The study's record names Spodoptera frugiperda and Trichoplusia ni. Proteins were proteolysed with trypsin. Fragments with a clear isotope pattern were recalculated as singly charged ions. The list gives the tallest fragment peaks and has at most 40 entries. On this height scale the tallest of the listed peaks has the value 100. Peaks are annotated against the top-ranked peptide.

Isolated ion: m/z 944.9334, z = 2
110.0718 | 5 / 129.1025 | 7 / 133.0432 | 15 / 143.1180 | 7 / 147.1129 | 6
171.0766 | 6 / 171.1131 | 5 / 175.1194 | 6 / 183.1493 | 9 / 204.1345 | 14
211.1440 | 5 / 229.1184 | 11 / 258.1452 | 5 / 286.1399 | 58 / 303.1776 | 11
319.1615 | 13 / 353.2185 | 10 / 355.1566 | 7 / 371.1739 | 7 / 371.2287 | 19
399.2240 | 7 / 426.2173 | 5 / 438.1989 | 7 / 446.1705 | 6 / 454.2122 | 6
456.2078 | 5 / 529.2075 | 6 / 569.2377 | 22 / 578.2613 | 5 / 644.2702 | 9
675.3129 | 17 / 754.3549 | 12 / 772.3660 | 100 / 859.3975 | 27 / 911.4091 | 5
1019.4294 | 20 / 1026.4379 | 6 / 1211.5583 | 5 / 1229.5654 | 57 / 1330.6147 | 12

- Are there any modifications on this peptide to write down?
  Yes, report carbamidomethylation on C5, carbamidomethylation on C9, carbamidomethylation on C13 and deamidation on N15.

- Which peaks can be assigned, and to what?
  - 147.1129: y1 +K
- 204.1345: y2 +G
- 319.1615: y3 +N(+0.98)
- 578.2613: y5 +C(+57.02)V
- 675.3129: y6 +P
- 772.3660: y7 +P
- 859.3975: y8 +S
- 1019.4294: y9 +C(+57.02)
- 1229.5654: y11 +PI
- 1330.6147: y12 +T
- 229.1184: b2 +ID
- 286.1399: b3 +G
- 399.2240: b4 +L
- 129.1025: y1-H2O
- 1211.5583: y11-H2O
- 258.1452: a3
- 371.2287: a4
- 143.1180: internal GL-CO
- 171.1131: internal GL
- 183.1493: internal PI-CO
- 211.1440: internal PI
- 371.1739: internal PIC(+57.02)
- 446.1705: internal DGLC(+57.02)
- 454.2122: internal PPC(+57.02)V
- 529.2075: internal PC(+57.02)VN(+0.98)G
- 569.2377: internal PPC(+57.02)VN(+0.98)
- 133.0432: imm C(cam)

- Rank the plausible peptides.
  IDGLC(+57.02)TPIC(+57.02)SPPC(+57.02)VN(+0.98)GK [near certain]

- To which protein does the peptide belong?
  Platelet endothelial aggregation receptor 1 (LOC118268307, A0A9R0EBP2, Spodoptera frugiperda), residues 552 to 568; the same sequence is also encoded elsewhere (other genes: 1).